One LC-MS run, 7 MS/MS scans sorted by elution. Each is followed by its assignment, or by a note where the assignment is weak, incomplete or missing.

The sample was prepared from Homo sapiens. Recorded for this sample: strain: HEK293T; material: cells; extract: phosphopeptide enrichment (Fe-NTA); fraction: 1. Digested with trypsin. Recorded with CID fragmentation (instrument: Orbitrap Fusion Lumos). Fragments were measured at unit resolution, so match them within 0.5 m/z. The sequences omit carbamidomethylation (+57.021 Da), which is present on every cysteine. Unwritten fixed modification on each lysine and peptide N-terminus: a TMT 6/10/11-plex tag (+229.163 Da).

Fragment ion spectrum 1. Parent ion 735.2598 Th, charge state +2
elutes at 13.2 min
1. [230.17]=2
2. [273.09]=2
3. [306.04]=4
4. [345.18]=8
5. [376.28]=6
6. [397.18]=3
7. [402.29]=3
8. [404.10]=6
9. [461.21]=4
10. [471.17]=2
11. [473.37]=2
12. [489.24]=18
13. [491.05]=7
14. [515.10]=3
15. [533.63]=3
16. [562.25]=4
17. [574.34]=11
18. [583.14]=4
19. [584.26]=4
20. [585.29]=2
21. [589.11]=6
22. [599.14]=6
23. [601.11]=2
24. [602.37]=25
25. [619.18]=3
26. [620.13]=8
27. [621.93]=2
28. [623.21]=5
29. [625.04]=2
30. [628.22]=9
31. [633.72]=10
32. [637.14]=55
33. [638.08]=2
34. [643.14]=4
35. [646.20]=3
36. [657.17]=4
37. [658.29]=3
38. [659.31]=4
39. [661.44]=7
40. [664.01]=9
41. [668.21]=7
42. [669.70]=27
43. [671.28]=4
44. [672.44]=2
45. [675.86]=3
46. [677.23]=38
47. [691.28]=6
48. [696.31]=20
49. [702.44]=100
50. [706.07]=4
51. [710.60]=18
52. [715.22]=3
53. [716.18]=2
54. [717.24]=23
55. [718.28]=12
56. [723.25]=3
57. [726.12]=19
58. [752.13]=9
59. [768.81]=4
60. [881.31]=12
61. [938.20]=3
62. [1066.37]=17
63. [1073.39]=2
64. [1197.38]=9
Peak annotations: 273.09 [y2 +S(ph)S]; 404.10 [y3 +M]; 589.11 [y5 +GQ]; 1073.39 [y9]; 397.18 [b1 +S(ph)]; 623.21 [b3 +PE]; 752.13 [b4 +E]; 881.31 [b5 +E]; 938.20 [b6 +G]; 1066.37 [b7 +Q]; 1197.38 [b8 +M]; 306.04 [y3-98]; 515.10 [y4-17]; 491.05 [y5-98]; 620.13 [y6-98]; 726.12 [prec-18^2+]
Suggested sequence: S(ph)PEEEGQMS(ph)S, 80%; alternatively S(ph)PEEEGQMSS(ph), 15%

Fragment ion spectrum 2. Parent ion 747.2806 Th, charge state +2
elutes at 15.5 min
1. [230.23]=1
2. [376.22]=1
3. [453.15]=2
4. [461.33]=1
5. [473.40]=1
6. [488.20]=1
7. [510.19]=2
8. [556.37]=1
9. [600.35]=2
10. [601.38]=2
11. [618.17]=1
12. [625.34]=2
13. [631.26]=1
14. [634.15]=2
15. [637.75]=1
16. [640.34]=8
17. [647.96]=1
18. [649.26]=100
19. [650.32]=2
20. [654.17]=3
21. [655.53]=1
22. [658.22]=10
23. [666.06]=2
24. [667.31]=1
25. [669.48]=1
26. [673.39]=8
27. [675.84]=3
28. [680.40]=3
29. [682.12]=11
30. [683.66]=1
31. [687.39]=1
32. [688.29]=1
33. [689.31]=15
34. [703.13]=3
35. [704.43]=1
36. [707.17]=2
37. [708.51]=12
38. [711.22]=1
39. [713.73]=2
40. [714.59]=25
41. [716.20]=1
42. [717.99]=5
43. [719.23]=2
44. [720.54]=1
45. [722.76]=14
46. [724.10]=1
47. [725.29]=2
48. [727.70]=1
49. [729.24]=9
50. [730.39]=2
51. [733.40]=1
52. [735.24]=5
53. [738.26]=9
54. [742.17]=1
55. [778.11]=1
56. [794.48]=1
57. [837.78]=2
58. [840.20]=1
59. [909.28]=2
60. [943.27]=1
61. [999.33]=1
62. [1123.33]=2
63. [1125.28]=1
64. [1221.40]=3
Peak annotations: 673.39 [y5]; 654.17 [b3 +S(ph)QE]; 556.37 [b3-98]; 1221.40 [b8-98]; 738.26 [prec-18^2+]
Suggested sequence: S(ph)QES(ph)GYYDR, 90%

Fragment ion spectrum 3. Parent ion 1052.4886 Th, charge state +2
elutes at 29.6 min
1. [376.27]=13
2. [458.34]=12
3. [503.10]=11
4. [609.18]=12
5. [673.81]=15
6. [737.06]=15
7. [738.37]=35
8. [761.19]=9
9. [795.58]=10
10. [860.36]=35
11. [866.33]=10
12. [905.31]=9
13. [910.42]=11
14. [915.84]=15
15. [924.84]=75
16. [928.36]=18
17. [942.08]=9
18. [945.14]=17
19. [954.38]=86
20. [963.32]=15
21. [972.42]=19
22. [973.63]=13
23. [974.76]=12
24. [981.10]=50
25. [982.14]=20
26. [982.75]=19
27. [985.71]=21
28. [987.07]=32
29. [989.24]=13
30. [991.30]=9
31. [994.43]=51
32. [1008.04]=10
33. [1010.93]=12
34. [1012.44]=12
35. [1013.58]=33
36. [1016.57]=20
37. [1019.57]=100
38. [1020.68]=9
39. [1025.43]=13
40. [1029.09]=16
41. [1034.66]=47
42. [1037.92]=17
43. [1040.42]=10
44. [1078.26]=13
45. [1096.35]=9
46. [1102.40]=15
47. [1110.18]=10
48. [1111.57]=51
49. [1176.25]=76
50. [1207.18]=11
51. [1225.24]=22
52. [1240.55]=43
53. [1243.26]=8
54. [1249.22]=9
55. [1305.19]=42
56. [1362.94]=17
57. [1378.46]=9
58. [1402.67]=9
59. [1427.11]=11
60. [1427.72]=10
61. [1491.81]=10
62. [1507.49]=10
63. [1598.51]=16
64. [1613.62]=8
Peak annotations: 376.27 [y1 +K]; 928.36 [y6]; 1402.67 [y10]; 1176.25 [b8]; 1305.19 [b9 +E]; 910.42 [y6-18]; 1025.43 [y7-18]; 963.32 [b7-98]; 1078.26 [b8-98]
Suggested sequence: AAS(ph)YTEEDENHTAK, 75%; alternatively AASYT(ph)EEDENHTAK, 5%; alternatively AASYTEEDENHT(ph)AK, 5%

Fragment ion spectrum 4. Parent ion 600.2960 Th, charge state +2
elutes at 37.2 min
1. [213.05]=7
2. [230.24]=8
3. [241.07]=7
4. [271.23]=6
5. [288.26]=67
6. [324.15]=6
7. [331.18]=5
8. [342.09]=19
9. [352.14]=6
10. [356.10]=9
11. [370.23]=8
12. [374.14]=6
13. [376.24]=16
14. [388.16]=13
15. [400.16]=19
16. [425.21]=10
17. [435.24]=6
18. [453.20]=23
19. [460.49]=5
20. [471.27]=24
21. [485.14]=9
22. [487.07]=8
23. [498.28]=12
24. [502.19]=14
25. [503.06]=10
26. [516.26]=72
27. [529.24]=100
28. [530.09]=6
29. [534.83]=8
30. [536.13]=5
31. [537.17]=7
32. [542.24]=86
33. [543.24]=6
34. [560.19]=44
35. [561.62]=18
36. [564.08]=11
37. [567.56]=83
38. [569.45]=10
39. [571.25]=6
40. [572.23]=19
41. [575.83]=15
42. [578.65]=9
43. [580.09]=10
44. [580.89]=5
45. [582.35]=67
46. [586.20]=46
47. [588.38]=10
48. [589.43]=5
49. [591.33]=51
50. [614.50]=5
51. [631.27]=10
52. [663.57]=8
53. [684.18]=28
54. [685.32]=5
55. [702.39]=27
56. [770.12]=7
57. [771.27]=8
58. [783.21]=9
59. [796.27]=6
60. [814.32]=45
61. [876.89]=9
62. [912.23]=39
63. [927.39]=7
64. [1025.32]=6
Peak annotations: 288.26 [y2 +IR]; 516.26 [y4 +VE]; 631.27 [y5 +D]; 702.39 [y6 +A]; 435.24 [y7^2+ +S(ph)]; 331.18 [b1 +T]; 498.28 [b2 +S(ph)]; 569.45 [b3 +A]; 684.18 [b4 +D]; 783.21 [b5 +V]; 912.23 [b6 +E]; 1025.32 [b7 +I]; 271.23 [y2-17]; 771.27 [y7-98]; 471.27 [b3-98]; 586.20 [b4-98]; 814.32 [b6-98]; 927.39 [b7-98]; 400.16 [b2-98 or y3-17]; 591.33 [prec-18^2+]
Suggested sequence: TS(ph)ADVEIR, 98%

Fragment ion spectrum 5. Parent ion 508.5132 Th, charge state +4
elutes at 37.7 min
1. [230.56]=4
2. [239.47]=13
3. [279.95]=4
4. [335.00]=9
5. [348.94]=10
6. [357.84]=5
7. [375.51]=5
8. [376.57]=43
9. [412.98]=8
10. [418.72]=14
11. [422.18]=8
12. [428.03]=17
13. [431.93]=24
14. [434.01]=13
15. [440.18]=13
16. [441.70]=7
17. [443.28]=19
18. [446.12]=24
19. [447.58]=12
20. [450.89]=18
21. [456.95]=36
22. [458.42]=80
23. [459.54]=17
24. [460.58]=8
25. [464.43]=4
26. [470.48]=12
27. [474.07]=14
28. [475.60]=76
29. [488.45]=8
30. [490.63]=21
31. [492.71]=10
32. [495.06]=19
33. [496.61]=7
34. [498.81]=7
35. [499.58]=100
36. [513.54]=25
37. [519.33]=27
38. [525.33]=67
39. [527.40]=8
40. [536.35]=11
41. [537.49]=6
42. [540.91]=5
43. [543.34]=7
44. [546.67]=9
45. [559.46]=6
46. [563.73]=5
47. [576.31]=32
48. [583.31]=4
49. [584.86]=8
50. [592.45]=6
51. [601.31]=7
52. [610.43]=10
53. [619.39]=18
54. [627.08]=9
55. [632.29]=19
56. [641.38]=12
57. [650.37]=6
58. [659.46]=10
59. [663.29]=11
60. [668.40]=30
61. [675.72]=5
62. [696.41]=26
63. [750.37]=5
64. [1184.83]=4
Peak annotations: 376.57 [y1 +K]; 475.60 [y2 +V]; 576.31 [y3 +T]; 663.29 [y4 +S]; 750.37 [y5 +S]; 536.35 [y8^2+ +PSH]; 668.40 [y10^2+ +PS(ph)]; 446.12 [y10^3+]; 525.33 [y12^3+ +TH]; 458.42 [b2 +ID]; 696.41 [b4 +TH]; 348.94 [b4^2+]; 641.38 [b9^2+]; 428.03 [b9^3+]; 456.95 [b10^3+ +S]; 527.40 [y8-18^2+]; 659.46 [y10-18^2+]; 431.93 [b6-98^2+]; 592.45 [b9-98^2+]; 459.54 [b2 M+1]
Suggested sequence: IDTHPS(ph)PSHSSTVK, 95%

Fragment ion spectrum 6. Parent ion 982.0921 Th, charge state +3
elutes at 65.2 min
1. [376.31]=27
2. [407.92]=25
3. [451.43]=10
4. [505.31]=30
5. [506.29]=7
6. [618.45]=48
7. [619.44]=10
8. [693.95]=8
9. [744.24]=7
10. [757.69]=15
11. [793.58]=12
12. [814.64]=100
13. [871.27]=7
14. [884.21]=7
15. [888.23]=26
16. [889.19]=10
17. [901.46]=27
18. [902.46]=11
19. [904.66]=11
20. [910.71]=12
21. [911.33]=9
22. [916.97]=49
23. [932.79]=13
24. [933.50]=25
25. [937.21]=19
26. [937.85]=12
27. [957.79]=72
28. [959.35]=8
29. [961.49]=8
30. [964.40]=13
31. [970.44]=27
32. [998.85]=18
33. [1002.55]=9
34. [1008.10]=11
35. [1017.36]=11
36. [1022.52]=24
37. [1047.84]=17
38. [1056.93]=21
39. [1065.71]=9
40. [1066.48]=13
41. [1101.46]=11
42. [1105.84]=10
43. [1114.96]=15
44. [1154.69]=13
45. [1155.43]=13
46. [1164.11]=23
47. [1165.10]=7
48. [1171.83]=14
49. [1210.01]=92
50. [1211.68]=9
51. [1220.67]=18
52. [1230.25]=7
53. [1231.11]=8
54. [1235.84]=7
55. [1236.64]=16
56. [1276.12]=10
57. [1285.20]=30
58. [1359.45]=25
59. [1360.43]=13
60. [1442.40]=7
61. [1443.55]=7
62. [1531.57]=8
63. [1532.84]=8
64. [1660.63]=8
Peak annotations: 376.31 [y1 +K]; 505.31 [y2 +E]; 618.45 [y3 +L]; 814.64 [y5 +PV]; 407.92 [y5^2+]; 901.46 [y6 +S]; 451.43 [y6^2+]; 1002.55 [y7 +T]; 793.58 [y12^2+]; 1101.46 [b8]; 1230.25 [b9 +E]; 1359.45 [b10 +E]; 1531.57 [b12 +TA]; 1660.63 [b13 +E]; 1022.52 [b16^2+ +S(ph)DT]; 1164.11 [b19^2+ +SPV]; 1220.67 [b20^2+ +L]; 1285.20 [b21^2+ +E]; 693.95 [y11-98^2+]; 744.24 [y12-98^2+]; 1017.36 [b17-98^2+]; 1056.93 [b17-18^2+]; 1171.83 [b20-98^2+]; 1211.68 [b20-18^2+]; 1235.84 [b21-98^2+]; 1276.12 [b21-18^2+]; 1065.71 [b18-98^2+ or b17^2+]; 506.29 [y2 M+1]; 619.44 [y3 M+1]; 902.46 [y6 M+1]; 1360.43 [b10 M+1]
Suggested sequence: SSSNDS(ph)VDEETAES(ph)DTSPVLEK, 30%; alternatively SS(ph)SNDSVDEETAES(ph)DTSPVLEK, 30%; alternatively SSS(ph)NDSVDEETAES(ph)DTSPVLEK, 25%; alternatively S(ph)SSNDSVDEETAES(ph)DTSPVLEK, 10%

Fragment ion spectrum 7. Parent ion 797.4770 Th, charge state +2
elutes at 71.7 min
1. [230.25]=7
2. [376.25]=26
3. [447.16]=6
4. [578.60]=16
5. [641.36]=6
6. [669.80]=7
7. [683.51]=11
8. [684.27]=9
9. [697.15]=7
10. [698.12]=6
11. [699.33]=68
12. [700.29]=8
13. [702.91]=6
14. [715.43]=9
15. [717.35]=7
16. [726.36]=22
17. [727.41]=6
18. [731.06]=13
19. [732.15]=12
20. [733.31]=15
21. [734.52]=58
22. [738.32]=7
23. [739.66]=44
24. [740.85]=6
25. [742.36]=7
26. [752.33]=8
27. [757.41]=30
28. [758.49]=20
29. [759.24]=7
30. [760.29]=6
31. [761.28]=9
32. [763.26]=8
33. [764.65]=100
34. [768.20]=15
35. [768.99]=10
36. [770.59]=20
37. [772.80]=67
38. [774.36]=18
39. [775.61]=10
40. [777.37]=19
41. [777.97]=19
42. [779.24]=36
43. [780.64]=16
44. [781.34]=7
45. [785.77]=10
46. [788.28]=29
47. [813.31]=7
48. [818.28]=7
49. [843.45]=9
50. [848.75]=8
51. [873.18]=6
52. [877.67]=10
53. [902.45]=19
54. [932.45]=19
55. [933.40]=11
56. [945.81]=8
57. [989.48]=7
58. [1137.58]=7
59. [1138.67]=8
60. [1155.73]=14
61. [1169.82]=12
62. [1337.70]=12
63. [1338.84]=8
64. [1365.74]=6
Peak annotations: 376.25 [y1 +K]; 683.51 [b4]; 770.59 [b5 +S]; 726.36 [y5-98]; 813.31 [y6-98]; 752.33 [b5-18]; 788.28 [prec-18^2+]
Suggested sequence: ALIRSPS(ph)LAK, 80%; alternatively ALIRS(ph)PSLAK, 10%